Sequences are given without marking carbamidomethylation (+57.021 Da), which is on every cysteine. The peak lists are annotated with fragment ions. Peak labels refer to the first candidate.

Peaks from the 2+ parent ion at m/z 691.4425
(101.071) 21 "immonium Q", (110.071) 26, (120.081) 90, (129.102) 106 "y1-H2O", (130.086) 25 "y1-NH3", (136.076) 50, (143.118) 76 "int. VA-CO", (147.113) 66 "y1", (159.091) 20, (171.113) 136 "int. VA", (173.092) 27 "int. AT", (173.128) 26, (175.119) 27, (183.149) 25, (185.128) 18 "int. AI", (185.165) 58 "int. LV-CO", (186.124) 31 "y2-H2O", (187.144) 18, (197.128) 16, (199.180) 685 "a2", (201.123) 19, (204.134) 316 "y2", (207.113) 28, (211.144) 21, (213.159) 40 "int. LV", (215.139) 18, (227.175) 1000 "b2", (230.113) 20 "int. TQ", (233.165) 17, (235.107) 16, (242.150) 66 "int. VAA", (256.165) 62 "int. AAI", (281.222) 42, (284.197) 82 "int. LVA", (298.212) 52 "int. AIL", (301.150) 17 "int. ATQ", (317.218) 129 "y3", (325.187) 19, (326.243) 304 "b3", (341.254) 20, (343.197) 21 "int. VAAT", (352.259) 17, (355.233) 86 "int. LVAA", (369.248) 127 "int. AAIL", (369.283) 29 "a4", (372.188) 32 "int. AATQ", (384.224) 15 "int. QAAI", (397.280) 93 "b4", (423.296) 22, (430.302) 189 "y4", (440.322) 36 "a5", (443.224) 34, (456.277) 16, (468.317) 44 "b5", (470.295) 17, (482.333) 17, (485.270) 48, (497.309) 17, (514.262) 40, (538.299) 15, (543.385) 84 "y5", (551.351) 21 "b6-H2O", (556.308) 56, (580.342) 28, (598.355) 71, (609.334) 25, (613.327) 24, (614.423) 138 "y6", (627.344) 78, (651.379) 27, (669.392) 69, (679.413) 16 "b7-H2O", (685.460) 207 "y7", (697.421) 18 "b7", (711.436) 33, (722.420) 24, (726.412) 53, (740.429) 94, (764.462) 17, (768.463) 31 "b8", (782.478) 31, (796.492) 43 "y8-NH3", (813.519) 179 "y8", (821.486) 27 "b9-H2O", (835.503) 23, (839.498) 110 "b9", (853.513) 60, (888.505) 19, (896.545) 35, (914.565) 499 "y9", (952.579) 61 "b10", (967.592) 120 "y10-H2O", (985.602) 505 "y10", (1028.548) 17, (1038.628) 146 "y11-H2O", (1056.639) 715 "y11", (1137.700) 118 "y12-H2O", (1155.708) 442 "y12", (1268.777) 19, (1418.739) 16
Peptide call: LLVAATQAAILIGK
Assignment confidence: very strong
Runners-up: none
Modifications: none
Molecular formula: C64H116N16O17
Calculated mass: 1380.8704 Da
Precursor mass error: +0.0 ppm
Explained intensity: 83%
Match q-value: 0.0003
Precursor neutral mass: 1380.870 Da

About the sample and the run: This sample is of Nicotiana benthamiana origin. Sample conditions: material: leaf nuclear fractions and isolated Cajal bodies; extract: fluorescence-activated sorted nuclei and particles, crosslink reversed; method: label-free, Orbitrap Exploris 480, top20 HCD; pooled peak list. Enzyme used for proteolysis: trypsin. Fragments with a clear isotope pattern were recalculated as singly charged ions.